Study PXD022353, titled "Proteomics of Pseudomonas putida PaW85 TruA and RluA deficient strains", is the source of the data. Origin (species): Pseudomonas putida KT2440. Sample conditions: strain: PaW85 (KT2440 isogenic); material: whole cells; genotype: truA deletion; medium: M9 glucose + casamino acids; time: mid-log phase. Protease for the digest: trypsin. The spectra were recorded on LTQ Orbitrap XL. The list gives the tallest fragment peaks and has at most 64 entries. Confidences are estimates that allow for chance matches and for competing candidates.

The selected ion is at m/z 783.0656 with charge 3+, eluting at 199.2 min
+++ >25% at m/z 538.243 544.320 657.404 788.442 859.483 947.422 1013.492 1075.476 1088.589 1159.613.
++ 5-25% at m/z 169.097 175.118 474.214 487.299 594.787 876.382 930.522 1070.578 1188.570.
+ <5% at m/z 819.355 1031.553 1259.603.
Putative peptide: EFRADEAGAQLAGTAAMIGALQR [very high]
Calculated monoisotopic mass: 2346.1750 Da
Bonds covered: 14 of 22
Species: Pseudomonas putida
Observed mass: 2346.175 Da
Residues whose order the peaks leave open: E1-A7, A20-Q22
What each peak is: {"y1+": 175.12, "y4+": 487.30, "y5+": 544.32, "y6+": 657.40, "y7+": 788.44, "y8+": 859.48, "y9+": 930.52, "y10+": 1031.55, "y11+": 1088.59, "y12+": 1159.61, "b7+": 819.36, "b8+": 876.38, "b9+": 947.42, "b9++": 474.21, "b10+": 1075.48, "b10++": 538.24, "b11+": 1188.57, "b11++": 594.79, "b12+": 1259.60, "y11-H2O+": 1070.58}